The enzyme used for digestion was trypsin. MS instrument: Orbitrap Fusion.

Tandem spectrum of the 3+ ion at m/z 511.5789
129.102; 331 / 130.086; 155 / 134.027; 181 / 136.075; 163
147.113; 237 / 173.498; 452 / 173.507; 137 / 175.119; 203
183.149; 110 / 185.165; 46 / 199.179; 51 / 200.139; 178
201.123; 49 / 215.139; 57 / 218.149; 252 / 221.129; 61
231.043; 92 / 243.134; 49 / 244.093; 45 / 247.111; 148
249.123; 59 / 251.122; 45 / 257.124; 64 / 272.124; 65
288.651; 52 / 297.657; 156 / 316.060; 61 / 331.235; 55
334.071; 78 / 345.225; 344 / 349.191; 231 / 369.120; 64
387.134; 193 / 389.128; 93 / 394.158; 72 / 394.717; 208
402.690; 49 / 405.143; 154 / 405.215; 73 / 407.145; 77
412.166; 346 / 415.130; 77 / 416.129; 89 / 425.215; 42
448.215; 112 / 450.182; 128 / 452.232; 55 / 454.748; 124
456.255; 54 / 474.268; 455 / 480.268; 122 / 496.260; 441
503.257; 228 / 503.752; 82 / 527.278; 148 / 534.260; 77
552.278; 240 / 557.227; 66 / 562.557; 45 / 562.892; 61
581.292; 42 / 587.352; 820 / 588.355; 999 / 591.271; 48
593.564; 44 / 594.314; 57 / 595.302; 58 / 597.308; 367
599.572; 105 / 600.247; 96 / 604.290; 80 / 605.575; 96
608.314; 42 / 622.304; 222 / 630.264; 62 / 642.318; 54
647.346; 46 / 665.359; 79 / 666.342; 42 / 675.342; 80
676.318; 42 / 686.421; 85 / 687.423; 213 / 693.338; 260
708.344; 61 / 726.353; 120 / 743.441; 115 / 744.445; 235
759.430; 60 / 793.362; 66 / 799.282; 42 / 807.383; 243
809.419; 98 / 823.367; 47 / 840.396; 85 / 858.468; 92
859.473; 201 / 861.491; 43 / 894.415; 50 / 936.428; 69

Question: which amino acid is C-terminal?
Lysine, written K.

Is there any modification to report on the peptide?
Yes. The peptide carries the following: carboxymethylation on C1.

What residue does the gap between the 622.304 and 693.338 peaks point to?
Spacing 71.034 -> alanine (A), residue mass 71.037.

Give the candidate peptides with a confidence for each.
* C(cm)LHPLANETFMAK (0.99)

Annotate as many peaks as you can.
129.102,y(1)-H2O
130.086,y(1)-NH3
134.027,a(1)
147.113,y(1)
200.139,y(2)-H2O
201.123,y(2)-NH3
218.149,y(2)
247.111,a(2)
349.191,y(3)
394.158,b(3)-H2O
412.166,b(3)
496.260,y(4)
503.752,y(9)-H2O++
552.278,y(10)-H2O++
597.308,y(5)
604.290,b(5)-H2O
622.304,b(5)
693.338,b(6)
708.344,y(6)-H2O
726.353,y(6)
807.383,b(7)
823.367,y(7)-NH3
840.396,y(7)
936.428,b(8)

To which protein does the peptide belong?
Four and a half LIM domains protein 1 (FHL1, A0A8D1I0D6), residues 198 to 210; number of other genes with the same peptide: 3.

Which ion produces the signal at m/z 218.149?
m/z 218.149 corresponds to y(2), i.e. the last 2 residues (AK), charge 1+.

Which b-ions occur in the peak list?
b3, b5, b6, b7 and b8.